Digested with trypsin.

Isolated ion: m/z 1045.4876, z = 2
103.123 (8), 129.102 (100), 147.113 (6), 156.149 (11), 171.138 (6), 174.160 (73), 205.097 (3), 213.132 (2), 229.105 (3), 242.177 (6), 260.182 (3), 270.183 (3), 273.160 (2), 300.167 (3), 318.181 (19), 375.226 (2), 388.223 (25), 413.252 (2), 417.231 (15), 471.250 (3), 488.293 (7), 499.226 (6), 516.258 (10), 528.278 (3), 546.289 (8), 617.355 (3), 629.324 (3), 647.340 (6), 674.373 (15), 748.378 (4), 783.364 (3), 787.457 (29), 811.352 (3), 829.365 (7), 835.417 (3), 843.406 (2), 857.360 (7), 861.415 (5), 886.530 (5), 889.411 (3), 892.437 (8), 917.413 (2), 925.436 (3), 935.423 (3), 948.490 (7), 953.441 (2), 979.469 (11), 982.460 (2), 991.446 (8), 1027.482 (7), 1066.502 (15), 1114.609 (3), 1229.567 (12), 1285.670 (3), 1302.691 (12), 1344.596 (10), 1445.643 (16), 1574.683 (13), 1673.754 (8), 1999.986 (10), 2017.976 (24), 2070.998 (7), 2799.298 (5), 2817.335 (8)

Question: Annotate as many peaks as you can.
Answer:
* 147.113 = y_1
* 388.223 = y_4
* 546.289 = y_6
* 647.340 = y_7
* 748.378 = y_8
* 835.417 = y_9
* 892.437 = y_10
* 979.469 = y_11
* 1066.502 = y_12
* 1229.567 = y_13
* 1344.596 = y_14
* 1445.643 = y_15
* 1574.683 = y_16
* 1673.754 = y_17
* 205.097 = b_2
* 318.181 = b_3
* 129.102 = y_1-18
* 273.160 = y_3-18
* 528.278 = y_6-18
* 629.324 = y_7-18
* 300.167 = b_3-18
* 270.183 = int. GIV

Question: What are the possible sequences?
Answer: FGIVVETDYSSGSTTGTPGSK (90%)

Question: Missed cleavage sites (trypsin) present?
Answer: None present.

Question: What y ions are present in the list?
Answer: y1, y4, y6, y7, y8, y9, y10, y11, y12, y13, y14, y15, y16 and y17.

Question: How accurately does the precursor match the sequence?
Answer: Calculated m/z: 1045.4998; error: -11.7 ppm.

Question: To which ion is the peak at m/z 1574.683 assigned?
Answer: At m/z 1574.683 the ion is y_16, which denotes the last 16 residues (ETDYSSGSTTGTPGSK), charge 1+.